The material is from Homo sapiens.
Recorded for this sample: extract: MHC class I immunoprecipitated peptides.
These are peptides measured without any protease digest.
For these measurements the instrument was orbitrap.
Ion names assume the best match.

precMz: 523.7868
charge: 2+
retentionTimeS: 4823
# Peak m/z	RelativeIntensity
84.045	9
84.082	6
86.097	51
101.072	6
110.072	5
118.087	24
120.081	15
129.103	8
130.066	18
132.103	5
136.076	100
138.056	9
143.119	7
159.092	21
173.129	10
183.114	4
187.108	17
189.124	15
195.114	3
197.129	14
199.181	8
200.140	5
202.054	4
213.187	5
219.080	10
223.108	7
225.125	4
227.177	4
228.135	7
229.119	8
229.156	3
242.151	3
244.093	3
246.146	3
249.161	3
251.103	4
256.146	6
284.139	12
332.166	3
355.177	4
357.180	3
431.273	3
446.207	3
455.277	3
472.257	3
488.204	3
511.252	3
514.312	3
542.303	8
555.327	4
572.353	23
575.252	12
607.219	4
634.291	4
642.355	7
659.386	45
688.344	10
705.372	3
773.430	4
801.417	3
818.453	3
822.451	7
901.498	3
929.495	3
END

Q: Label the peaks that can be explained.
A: y1 at 118.087, y2 at 246.146, y5 at 572.353, y6 at 659.386, y7 at 822.451, b2 at 225.125, b6 at 688.344, b8 at 929.495, y2-H2O at 228.135, y2-NH3 at 229.119, y5-NH3 at 555.327, y6-NH3 at 642.355, a1 at 84.045, a2 at 197.129, a8 at 901.498, int(YS-CO) at 223.108, int(LQ) at 242.151, int(YS) at 251.103, int(GRLQ) at 455.277, L/I immonium at 86.097, Q immonium at 101.072, Y immonium at 136.076

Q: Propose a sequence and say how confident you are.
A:
- (pyro)-QLYSGRLQV (prob. 0.99)

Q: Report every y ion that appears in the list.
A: y1, y2, y5, y6 and y7.

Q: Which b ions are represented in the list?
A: b2, b6 and b8.